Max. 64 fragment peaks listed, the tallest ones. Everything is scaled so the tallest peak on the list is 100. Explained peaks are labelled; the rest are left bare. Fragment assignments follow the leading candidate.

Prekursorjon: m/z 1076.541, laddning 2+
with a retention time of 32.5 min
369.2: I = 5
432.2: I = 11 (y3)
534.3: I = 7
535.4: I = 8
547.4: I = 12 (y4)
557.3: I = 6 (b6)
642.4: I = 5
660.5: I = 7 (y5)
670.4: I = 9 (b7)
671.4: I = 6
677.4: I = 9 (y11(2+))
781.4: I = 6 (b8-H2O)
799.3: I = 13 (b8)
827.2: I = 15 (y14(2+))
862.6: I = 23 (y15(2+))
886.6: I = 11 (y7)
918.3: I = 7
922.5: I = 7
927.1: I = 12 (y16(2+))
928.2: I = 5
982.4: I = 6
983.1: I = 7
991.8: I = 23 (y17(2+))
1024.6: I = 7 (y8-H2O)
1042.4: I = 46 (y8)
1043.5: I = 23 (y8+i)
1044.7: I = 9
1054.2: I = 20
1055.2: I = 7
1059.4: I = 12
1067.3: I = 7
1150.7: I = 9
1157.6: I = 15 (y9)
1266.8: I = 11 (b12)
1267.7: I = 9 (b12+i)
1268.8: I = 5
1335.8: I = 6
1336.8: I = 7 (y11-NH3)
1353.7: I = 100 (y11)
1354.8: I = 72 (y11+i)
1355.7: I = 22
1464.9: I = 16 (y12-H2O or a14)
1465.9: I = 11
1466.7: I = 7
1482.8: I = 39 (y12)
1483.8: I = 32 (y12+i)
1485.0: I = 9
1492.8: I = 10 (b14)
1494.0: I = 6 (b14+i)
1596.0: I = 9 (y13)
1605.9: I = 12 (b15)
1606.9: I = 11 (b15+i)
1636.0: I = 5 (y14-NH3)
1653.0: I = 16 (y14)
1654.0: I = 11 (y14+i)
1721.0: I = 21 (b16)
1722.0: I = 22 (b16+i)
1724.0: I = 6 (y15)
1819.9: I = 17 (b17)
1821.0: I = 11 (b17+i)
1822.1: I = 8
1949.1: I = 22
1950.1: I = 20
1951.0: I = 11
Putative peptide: AVEEAGIEPVDRPEIDVE[Carbamidomethyl]K
Assignment confidence: leaning
Other contenders: AVEEAGIEPVDRPEIDVEK[Carbamidomethyl], doubtful
These differ only in where the modification sits.
Neutral mass: 2151.067 Da

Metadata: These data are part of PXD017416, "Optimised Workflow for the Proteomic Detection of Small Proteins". This one is from Bacillus subtilis subsp. subtilis str. 168. Experimental condition: strain: 168 trp+; material: cells (intracellular proteins); extract: Lys-C digest; method: LTQ Orbitrap Elite, CID. The method of fragmentation was CID. MS2 resolution: low (0.5 m/z tolerance).